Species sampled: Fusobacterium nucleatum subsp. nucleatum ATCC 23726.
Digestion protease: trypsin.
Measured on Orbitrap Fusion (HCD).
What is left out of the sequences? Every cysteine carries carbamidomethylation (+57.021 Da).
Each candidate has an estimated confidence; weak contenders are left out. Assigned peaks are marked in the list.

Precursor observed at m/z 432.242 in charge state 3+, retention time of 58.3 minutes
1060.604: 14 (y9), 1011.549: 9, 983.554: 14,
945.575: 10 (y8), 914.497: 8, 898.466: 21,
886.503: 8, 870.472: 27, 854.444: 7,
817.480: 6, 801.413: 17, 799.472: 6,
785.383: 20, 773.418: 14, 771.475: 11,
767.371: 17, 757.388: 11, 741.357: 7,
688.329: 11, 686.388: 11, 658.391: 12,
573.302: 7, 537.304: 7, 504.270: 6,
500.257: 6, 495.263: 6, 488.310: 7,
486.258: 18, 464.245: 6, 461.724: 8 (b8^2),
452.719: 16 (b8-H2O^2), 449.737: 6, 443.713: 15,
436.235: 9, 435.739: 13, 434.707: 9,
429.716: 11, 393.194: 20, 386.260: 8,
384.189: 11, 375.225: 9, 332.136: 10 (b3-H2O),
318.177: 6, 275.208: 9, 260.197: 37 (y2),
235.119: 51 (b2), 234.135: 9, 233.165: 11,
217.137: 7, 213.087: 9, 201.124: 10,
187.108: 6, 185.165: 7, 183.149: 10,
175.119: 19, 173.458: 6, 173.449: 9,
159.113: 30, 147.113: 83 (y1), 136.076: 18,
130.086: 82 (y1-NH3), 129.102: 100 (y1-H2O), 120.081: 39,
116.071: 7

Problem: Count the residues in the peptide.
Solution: It has 11 residues.

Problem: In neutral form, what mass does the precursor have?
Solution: 1293.704 Da, from (m/z − 1.00728) × 3.

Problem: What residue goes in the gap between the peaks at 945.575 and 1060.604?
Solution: A residue mass of 115.027, that of asparagine (N) with deamidation, matches the observed gap of 115.029.

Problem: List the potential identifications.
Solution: HPN[+0.9840]SDRLTLLK
Confidence in the match: high